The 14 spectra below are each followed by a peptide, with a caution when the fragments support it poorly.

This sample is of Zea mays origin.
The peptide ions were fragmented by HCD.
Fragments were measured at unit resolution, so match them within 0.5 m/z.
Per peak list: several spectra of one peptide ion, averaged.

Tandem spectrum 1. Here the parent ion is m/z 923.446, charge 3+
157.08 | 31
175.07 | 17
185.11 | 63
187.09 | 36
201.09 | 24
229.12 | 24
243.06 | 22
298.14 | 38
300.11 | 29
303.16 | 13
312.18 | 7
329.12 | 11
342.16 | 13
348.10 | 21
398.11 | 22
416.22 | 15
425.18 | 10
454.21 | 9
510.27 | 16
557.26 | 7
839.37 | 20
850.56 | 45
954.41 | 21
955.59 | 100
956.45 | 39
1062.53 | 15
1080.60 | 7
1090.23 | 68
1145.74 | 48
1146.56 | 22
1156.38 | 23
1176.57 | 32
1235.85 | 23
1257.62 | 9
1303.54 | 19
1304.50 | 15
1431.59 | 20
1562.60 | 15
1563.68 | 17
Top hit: LALYQ(deam)GVIPIHMQFSDDAEETFSR (firm, 98%)
PTMs: deamidation on Q5; Formula: C124H186N30O40S; Intensity explained: 61%
Peak annotations:
y_16²⁺	955.59
y_19²⁺	1090.23
b_2	185.11
y_20-H2O²⁺	1145.74
b_15²⁺ or y_14²⁺	850.56
b_3	298.14
a_2 or y_1-H2O	157.08
y_21²⁺	1235.85
y_10	1156.38
y_8	954.41
y_7	839.37
y_12	1431.59
y_11	1303.54
y_1	175.07
y_13 M+1	1563.68
y_4	510.27
y_13	1562.60
y_11 M+1	1304.50

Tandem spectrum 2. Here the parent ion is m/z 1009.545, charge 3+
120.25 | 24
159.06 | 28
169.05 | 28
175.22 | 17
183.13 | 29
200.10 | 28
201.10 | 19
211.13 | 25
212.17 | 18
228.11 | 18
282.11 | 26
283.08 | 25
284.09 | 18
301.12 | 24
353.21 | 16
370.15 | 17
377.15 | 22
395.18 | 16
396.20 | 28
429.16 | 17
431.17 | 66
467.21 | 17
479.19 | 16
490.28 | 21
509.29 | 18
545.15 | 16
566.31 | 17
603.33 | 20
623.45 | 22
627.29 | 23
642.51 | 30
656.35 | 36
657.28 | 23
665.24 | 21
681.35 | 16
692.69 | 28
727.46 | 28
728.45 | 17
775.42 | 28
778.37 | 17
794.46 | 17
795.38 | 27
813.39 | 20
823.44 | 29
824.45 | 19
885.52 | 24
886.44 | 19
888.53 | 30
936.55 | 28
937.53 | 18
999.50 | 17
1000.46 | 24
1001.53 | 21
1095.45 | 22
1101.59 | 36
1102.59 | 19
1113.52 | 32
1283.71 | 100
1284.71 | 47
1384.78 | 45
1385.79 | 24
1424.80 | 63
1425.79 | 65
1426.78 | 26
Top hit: QVAASGISVWNPAFDVTPANLITAIITEK (firm, 99%)
PTMs: none; Formula: C138H220N34O42; Intensity explained: 41%; Species: Zea mays
Peak annotations:
y_12	1283.71
y_12 M+1	1284.71
y_13	1384.78
y_6-H2O	656.35
b_11	1113.52
y_8	888.53
y_12²⁺	642.51
a_2	200.10
immonium W	159.06
y_7	775.42
b_9-H2O	795.38
b_3-NH3	282.11
b_2-NH3	211.13
y_13 M+1	1385.79
b_7	627.29
y_3	377.15
b_11-H2O	1095.45
y_4	490.28
b_9	813.39
y_5	603.33
b_2	228.11
b_10	999.50
b_4	370.15
b_4-NH3	353.21

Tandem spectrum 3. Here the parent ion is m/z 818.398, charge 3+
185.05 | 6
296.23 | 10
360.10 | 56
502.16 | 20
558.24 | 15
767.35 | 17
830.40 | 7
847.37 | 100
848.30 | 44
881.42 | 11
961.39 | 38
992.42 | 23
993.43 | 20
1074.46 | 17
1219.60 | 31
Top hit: M(ox)LVYQDLLSGDELLSDSFTYK (tentative, 60%) or anything else (tentative, 40%)
Peak annotations:
y_7	847.37
b_3	360.10
y_7 M+1	848.30
b_8	992.42
y_4	558.24
y_7-NH3	830.40

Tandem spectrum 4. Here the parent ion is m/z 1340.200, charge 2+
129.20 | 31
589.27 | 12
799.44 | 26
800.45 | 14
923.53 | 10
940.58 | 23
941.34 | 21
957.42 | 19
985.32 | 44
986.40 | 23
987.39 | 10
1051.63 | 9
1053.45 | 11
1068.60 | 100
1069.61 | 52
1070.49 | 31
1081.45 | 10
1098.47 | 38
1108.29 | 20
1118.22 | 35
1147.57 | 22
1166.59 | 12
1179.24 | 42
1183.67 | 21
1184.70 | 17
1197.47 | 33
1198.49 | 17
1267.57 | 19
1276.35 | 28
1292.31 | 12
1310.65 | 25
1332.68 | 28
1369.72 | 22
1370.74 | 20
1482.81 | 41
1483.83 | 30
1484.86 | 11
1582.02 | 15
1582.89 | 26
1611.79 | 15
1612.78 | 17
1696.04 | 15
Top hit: MVTDGTENHLVLWDLRPLGLTGNK (good, 90%)
PTMs: none; Formula: C118H191N33O36S; Intensity explained: 67%
Peak annotations:
y_10	1068.60
y_10 M+1	1069.61
b_9	985.32
y_13	1482.81
b_10	1098.47
b_11	1197.47
y_1-H2O	129.20
y_13 M+1	1483.83
y_8	799.44
b_12	1310.65
b_9 M+1	986.40
y_12	1369.72
y_11	1183.67
y_12 M+1	1370.74
y_20-H2O²⁺	1108.29
a_9	957.42
b_14 M+1	1612.78
b_11 M+1	1198.49
y_11 M+1	1184.70
y_14	1582.02
b_14	1611.79
y_8 M+1	800.45
y_6	589.27
y_11-NH3	1166.59
b_10-NH3	1081.45
y_10-NH3	1051.63

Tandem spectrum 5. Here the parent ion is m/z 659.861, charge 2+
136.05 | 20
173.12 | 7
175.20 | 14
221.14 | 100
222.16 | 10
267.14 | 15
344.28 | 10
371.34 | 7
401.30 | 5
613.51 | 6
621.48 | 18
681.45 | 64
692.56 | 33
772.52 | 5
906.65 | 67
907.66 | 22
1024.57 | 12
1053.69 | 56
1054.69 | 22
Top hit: QHFVDALFTLK (good, 90%)
PTMs: none; Formula: C63H95N15O16; Intensity explained: 59%
Peak annotations:
y_8	906.65
b_6-NH3	681.45
y_9	1053.69
y_6	692.56
y_9 M+1	1054.69
y_8 M+1	907.66
y_5	621.48
y_3-NH3	344.28

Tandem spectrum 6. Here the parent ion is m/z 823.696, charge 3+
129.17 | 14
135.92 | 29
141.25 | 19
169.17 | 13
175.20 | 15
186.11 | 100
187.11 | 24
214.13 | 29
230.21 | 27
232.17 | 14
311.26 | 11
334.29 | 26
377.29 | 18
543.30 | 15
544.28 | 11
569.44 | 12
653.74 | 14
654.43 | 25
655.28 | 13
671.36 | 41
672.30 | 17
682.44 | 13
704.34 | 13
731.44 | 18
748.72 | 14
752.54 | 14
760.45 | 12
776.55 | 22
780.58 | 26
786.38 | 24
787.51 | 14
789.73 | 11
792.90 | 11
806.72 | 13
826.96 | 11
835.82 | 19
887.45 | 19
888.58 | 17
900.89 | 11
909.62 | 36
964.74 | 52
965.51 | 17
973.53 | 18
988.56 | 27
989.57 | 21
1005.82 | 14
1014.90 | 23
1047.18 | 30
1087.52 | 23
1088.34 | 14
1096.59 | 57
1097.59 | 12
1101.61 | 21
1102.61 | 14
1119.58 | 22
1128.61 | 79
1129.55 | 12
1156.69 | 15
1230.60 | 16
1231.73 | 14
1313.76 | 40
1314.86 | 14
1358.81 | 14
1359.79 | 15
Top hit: NVYM(ox)QFSSHQ(deam)ELTTDQSSHGR (good, 85%) or NVYM(ox)Q(deam)FSSHQELTTDQSSHGR (speculative, 10%) or NVYM(ox)QFSSHQELTTDQ(deam)SSHGR (speculative, 5%)
Too few site-determining ions to place the modification firmly.
PTMs: oxidation on M4 and deamidation on Q10; Formula: C102H153N31O39S; Intensity explained: 46%
Peak annotations, assuming the first:
a_2	186.11
y_19²⁺	1128.61
y_6	671.36
y_16²⁺	909.62
y_18²⁺	1047.18
b_2	214.13
y_9	988.56
y_7	786.38
b_19²⁺ or y_19-H2O²⁺	1119.58
y_10	1101.61
y_9 M+1	989.57
y_15²⁺	835.82
y_8	887.45
b_8 or y_17²⁺	973.53
b_3	377.29
y_6 M+1	672.30
y_11	1230.60
y_5	543.30
y_1	175.20
y_12	1359.79
y_7 M+1	787.51
y_2	232.17
y_11 M+1	1231.73
y_10 M+1	1102.61

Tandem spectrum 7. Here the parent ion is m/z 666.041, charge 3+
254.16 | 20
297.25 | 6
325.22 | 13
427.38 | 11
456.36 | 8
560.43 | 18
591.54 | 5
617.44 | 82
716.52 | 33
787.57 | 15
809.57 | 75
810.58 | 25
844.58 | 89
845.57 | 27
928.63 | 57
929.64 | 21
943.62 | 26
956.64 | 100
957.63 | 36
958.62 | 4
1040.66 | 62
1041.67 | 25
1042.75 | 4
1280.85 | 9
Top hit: RAQVPISGFPVGAVGLGASGR (good, 90%)
PTMs: none; Formula: C88H146N28O25; Intensity explained: 90%
Peak annotations:
b_9	956.64
y_10	844.58
y_7	617.44
b_8	809.57
y_12	1040.66
a_9	928.63
b_9 M+1	957.63
y_8	716.52
y_10 M+1	845.57
y_11	943.62
y_12 M+1	1041.67
b_8 M+1	810.58
y_6	560.43
y_9	787.57
a_4	427.38
b_13	1280.85

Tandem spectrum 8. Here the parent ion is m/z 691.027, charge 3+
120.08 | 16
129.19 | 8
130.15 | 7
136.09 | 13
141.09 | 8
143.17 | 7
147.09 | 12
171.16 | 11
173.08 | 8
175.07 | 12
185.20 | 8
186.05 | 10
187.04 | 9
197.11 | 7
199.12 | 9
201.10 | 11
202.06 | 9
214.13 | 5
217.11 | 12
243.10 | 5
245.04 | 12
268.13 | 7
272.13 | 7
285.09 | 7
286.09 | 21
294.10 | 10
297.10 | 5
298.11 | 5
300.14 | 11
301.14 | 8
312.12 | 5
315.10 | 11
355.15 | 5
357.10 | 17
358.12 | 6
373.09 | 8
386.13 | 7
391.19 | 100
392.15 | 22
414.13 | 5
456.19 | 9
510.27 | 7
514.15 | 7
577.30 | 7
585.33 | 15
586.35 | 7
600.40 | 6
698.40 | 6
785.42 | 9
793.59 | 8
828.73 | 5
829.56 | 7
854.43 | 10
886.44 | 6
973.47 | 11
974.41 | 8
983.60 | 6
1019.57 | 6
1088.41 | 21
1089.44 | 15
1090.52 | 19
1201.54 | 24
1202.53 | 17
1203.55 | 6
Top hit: LSN(deam)VAVDAVIDSTSIATTHR (firm, 99%)
PTMs: deamidation on N3; Formula: C87H147N25O33; Intensity explained: 29%
Peak annotations:
y_11	1201.54
y_10	1088.41
y_11 M+1	1202.53
y_10 M+1	1089.44
y_5 or b_6	585.33
y_1	175.07
y_9	973.47
b_2	201.10
y_2-H2O	294.10
y_7	785.42
a_2	173.08
y_9 M+1	974.41
y_15²⁺	793.59
y_4	514.15
b_10	983.60
y_6	698.40
y_8	886.44
y_2	312.12
b_3-H2O	298.11

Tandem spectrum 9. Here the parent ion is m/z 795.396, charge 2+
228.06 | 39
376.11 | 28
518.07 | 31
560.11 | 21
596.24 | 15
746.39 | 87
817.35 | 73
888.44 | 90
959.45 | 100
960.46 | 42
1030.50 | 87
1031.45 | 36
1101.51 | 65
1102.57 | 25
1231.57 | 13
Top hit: LDMEAAAAAGVTNVEK (good, 90%)
PTMs: none; Formula: C66H112N18O25S; Intensity explained: 83%
Peak annotations:
y_10	959.45
y_9	888.44
y_7	746.39
y_11	1030.50
y_8	817.35
y_12	1101.51
y_10 M+1	960.46
y_11 M+1	1031.45
y_12 M+1	1102.57
b_5	560.11

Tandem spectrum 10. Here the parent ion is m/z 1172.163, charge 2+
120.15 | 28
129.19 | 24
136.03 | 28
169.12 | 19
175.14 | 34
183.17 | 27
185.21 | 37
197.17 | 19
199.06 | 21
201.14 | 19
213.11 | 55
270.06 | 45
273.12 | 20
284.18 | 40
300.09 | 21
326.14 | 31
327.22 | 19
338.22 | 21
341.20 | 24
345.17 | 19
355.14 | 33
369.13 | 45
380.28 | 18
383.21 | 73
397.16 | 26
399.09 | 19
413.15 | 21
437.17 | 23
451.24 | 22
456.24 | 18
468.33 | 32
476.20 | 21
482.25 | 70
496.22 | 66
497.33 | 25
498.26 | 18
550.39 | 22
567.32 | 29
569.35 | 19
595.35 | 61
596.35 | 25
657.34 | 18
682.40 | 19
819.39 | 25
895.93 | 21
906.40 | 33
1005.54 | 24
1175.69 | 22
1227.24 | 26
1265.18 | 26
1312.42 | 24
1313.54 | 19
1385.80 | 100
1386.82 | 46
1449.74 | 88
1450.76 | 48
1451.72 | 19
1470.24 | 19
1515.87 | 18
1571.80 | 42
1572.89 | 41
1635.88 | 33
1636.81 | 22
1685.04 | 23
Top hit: LVLLGVIGEPLSFVSPM(ox)VMLGR (good, 85%) or LVLLGVIGEPLSFVSPMVM(ox)LGR (speculative, 15%)
Too few site-determining ions to place the modification firmly.
PTMs: oxidation on M17; Formula: C108H183N25O28S2; Intensity explained: 37%; Species: Zea mays
Peak annotations, assuming the first:
y_13	1449.74
b_5	496.22
b_6	595.35
b_2	213.11
y_13 M+1	1450.76
a_2	185.21
y_1	175.14
y_15	1635.88
y_8	906.40
a_5	468.33
b_3	326.14
a_6	567.32
immonium F	120.15
b_6 M+1	596.35
y_7	819.39
b_5 M+1	497.33
y_9	1005.54
y_15 M+1	1636.81
y_4	476.20
y_3	345.17

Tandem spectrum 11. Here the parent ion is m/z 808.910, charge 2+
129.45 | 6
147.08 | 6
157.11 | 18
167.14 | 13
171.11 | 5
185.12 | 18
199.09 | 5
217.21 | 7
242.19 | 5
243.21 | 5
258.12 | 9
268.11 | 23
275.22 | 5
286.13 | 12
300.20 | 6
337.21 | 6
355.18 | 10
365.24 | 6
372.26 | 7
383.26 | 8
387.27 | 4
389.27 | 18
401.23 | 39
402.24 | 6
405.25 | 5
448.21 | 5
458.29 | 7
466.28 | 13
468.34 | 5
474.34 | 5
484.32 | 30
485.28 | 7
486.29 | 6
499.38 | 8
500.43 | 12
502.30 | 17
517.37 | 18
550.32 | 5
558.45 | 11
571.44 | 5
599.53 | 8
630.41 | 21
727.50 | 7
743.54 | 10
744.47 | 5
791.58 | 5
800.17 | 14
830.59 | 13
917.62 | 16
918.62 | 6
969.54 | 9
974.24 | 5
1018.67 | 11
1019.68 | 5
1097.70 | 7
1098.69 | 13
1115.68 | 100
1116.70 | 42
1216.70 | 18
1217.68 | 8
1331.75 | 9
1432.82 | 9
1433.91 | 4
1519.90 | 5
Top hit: PSTDTPTSSLLQNQK (firm, 99%)
PTMs: none; Formula: C67H113N19O27; Intensity explained: 80%
Peak annotations:
y_10	1115.68
y_10 M+1	1116.70
b_4	401.23
b_5-H2O	484.32
b_3-H2O	268.11
y_5	630.41
y_4	517.37
b_2	185.12
y_11	1216.70
a_2	157.11
y_3	389.27
b_5	502.30
y_8	917.62
prec-H2O²⁺	800.17
y_10-NH3	1098.69
y_7	830.59
b_2-H2O	167.14
b_3	286.13
y_10²⁺	558.45
y_9	1018.67
y_6	743.54
y_12	1331.75
a_3 or y_2-NH3	258.12
b_10-H2O	969.54
y_13	1432.82
b_6	599.53
y_4-H2O	499.38
y_11 M+1	1217.68
b_4-H2O	383.26
y_10-H2O	1097.70
y_3-NH3	372.26
y_1	147.08
y_8 M+1	918.62
b_4 M+1	402.24
y_6 M+1	744.47
y_14	1519.90
y_9 M+1	1019.68
y_2	275.22
a_6	571.44
a_5	474.34
y_13 M+1	1433.91

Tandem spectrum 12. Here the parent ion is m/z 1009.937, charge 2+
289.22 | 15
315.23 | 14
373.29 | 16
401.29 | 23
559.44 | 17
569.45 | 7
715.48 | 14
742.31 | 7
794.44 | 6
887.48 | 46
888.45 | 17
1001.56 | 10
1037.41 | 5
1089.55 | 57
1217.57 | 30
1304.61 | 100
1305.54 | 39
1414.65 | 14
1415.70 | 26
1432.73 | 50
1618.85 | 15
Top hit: LTDAWQSQSDFC(cam)GSFGGR (good, 90%)
PTMs: carbamidomethylation on C12; Formula: C86H123N25O30S; Intensity explained: 92%
Peak annotations:
y_12	1304.61
y_10	1089.55
y_13	1432.73
y_8	887.48
y_12 M+1	1305.54
y_11	1217.57
y_13-NH3	1415.70
b_4	401.29
y_8 M+1	888.45
a_5	559.44
a_4	373.29
y_3	289.22
y_14	1618.85
b_6	715.48
y_13-H2O	1414.65
b_5-H2O	569.45

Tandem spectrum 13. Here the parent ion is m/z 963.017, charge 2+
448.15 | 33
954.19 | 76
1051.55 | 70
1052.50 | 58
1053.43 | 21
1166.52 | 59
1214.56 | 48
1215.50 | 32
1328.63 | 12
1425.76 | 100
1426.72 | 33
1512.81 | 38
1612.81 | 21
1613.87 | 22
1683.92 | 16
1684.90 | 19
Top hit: QLATSPLYGYTLEDLIK (good, 90%)
PTMs: none; Formula: C89H141N19O28; Intensity explained: 55%
Peak annotations:
prec-H2O²⁺	954.19
y_9	1051.55
y_9 M+1	1052.50
y_10	1214.56
y_10 M+1	1215.50
y_14 M+1	1613.87
y_14	1612.81
y_15 M+1	1684.90
y_15	1683.92

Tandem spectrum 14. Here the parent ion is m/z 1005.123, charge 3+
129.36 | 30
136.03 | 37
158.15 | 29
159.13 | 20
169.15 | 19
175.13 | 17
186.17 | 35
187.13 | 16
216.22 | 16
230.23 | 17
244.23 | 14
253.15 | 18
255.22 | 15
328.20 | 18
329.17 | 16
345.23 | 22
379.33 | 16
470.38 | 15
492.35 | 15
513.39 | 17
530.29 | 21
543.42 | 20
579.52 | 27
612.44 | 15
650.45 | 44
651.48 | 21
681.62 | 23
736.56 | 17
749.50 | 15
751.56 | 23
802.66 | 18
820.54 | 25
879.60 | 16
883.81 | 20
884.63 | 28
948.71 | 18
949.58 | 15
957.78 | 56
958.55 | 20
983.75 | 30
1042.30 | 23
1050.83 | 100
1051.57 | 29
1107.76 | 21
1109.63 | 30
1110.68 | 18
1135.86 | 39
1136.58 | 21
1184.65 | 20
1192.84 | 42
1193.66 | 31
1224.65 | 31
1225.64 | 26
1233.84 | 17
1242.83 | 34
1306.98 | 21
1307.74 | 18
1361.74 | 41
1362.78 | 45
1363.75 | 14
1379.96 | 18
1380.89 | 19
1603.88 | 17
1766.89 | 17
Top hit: NASQEVN(deam)GIWFYNQHDC(cam)EAVASLFGR (good, 85%) or NASQEVNGIWFYN(deam)QHDC(cam)EAVASLFGR (speculative, 5%) or NASQEVNGIWFYNQ(deam)HDC(cam)EAVASLFGR (speculative, 5%)
Too few site-determining ions to place the modification firmly.
PTMs: deamidation on N7 and carbamidomethylation on C17; Formula: C132H189N37O43S; Intensity explained: 61%
Peak annotations, assuming the first:
y_17²⁺	1050.83
y_16²⁺	957.78
y_6	650.45
y_20²⁺	1192.84
y_12	1361.74
y_19²⁺	1135.86
immonium Y	136.03
b_2	186.17
y_21²⁺	1242.83
y_11	1224.65
y_10	1109.63
a_2 or y_1-NH3	158.15
y_5	579.52
y_11 M+1	1225.64
y_8	820.54
y_12²⁺	681.62
b_5	530.29
y_22²⁺	1306.98
y_6 M+1	651.48
y_15²⁺	883.81
immonium W	159.13
b_2-NH3	169.15
y_10 M+1	1110.68
y_14²⁺	802.66
y_16-H2O²⁺	948.71
y_1	175.13
y_21-H2O²⁺	1233.84
y_14	1603.88
y_15	1766.89
y_13-H2O²⁺	736.56
y_3	379.33
y_4	492.35
y_9	949.58
y_7	749.50
b_3-H2O	255.22